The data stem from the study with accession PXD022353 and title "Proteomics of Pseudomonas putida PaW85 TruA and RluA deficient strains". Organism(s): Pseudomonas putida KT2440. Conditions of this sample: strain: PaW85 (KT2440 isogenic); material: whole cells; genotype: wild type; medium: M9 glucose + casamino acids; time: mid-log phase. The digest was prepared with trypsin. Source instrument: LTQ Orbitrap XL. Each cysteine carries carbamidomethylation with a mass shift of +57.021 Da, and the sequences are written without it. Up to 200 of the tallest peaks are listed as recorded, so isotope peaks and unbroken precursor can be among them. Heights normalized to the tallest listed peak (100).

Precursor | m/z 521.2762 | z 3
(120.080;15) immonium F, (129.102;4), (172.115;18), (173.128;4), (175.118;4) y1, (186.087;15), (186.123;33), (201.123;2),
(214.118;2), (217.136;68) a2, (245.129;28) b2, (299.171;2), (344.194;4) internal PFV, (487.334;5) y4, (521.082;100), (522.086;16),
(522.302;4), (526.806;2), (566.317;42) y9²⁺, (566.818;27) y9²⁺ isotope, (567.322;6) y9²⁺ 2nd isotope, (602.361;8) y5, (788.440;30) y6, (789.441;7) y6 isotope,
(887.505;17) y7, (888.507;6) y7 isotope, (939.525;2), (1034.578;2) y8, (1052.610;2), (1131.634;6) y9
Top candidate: MLGEPFVWDALKR - high, 99%
Precursor mass error: -3.5 ppm
Backbone bonds with an ion: 8 of 12
Source protein: endopeptidase La (PP_0680, Q88Q18)
Protein positions: 371-383
Precursor neutral mass: 1560.807 Da
Order not shown by the fragments: M1-L2, G3-E4, A10-K12